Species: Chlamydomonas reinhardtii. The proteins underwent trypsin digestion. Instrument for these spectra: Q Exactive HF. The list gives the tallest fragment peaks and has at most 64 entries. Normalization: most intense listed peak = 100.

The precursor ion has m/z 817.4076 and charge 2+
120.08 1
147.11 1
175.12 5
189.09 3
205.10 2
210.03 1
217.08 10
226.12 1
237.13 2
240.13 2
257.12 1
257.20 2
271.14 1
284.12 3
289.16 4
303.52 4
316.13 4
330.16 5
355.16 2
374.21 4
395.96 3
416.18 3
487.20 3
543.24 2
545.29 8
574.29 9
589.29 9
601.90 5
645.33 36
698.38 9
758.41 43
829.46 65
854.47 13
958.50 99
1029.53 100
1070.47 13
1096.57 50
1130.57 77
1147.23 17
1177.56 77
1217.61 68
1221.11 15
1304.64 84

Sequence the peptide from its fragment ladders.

Neutral precursor mass: 1632.801 Da, from m/z 817.4076 at charge 2+.

With water plus a proton (19.018) as the starting point, the y ladder from the C-terminus reads:
y1 175.12: +156.10 = R
y3 374.21: +199.09 = a mass that would fit A + Q
y5 574.29: +200.08 = a mass that would fit A + E
y6 645.33: +71.04 = A
y7 758.41: +113.08 = L/I
y8 829.46: +71.05 = A
y9 958.50: +129.04 = E
y10 1029.53: +71.03 = A
y11 1130.57: +101.04 = T
y12 1217.61: +87.04 = S
y13 1304.64: +87.03 = S
Remaining mass between the last y ion and MH+: 329.17 = a stretch that the mass alone does not identify

b ladder, starting at 1.007 for a proton, read from the N-terminus:
b2 217.08: +216.07 = a mass that would fit D + T, or E + S
b3 330.16: +113.08 = L/I

Sequence with mass gaps: [216.07]LSSTAEALA[200.08][199.09]R. Any L could be I.

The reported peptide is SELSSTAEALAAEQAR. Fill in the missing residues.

- SE: calculated 216.075, observed 216.07
- AE: calculated 200.080, observed 200.08
- QA: calculated 199.096, observed 199.09
The peptide's calculated mass is 1632.795 Da.

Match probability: 0.99
Peak identities: 175.12 is y1; 189.09 is a2; 217.08 is b2; 330.16 is b3; 374.21 is y3; 574.29 is y5; 645.33 is y6; 758.41 is y7; 829.46 is y8; 958.50 is y9; 1029.53 is y10; 1130.57 is y11; 1217.61 is y12; 1304.64 is y13